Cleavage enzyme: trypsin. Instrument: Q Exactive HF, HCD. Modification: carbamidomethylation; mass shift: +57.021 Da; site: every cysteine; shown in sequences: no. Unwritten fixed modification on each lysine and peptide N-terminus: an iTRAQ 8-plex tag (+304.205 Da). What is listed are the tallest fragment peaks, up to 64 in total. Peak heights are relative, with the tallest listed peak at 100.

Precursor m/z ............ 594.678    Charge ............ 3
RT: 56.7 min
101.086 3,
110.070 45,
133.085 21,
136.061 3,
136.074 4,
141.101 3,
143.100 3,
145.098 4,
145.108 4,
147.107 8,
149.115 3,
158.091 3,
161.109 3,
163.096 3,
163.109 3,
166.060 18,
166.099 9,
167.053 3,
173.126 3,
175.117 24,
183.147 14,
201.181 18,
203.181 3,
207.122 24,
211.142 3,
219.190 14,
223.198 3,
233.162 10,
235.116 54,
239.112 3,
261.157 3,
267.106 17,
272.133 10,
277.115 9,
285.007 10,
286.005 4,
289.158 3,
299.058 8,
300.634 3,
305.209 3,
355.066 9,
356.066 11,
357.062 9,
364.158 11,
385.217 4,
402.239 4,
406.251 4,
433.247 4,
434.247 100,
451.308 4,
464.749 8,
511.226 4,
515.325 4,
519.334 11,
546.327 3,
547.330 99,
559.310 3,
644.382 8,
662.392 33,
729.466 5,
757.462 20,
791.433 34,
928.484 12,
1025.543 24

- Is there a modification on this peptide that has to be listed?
  Negative.

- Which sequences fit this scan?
  EIPLPHEFILNR, probability 99%

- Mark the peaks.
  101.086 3 [unassigned],
110.070 45 [immonium H],
133.085 21 [unassigned],
136.061 3 [unassigned],
136.074 4 [unassigned],
141.101 3 [unassigned],
143.100 3 [unassigned],
145.098 4 [unassigned],
145.108 4 [unassigned],
147.107 8 [unassigned],
149.115 3 [unassigned],
158.091 3 [y1-NH3],
161.109 3 [unassigned],
163.096 3 [unassigned],
163.109 3 [unassigned],
166.060 18 [unassigned],
166.099 9 [unassigned],
167.053 3 [unassigned],
173.126 3 [unassigned],
175.117 24 [y1],
183.147 14 [int IP-CO],
201.181 18 [unassigned],
203.181 3 [unassigned],
207.122 24 [int PH-CO],
211.142 3 [int IP],
219.190 14 [unassigned],
223.198 3 [unassigned],
233.162 10 [int FI-CO],
235.116 54 [int PH],
239.112 3 [int HE-CO],
261.157 3 [int FI],
267.106 17 [int HE],
272.133 10 [y2-NH3],
277.115 9 [int EF],
285.007 10 [unassigned],
286.005 4 [unassigned],
289.158 3 [y2],
299.058 8 [unassigned],
300.634 3 [unassigned],
305.209 3 [cleaved tag],
355.066 9 [unassigned],
356.066 11 [unassigned],
357.062 9 [unassigned],
364.158 11 [int PHE],
385.217 4 [y3-NH3],
402.239 4 [y3],
406.251 4 [a1],
433.247 4 [unassigned],
434.247 100 [b1],
451.308 4 [unassigned],
464.749 8 [y7++],
511.226 4 [int PHEF],
515.325 4 [y4],
519.334 11 [a2],
546.327 3 [unassigned],
547.330 99 [b2],
559.310 3 [unassigned],
644.382 8 [b3],
662.392 33 [y5],
729.466 5 [unassigned],
757.462 20 [b4],
791.433 34 [y6],
928.484 12 [y7],
1025.543 24 [y8]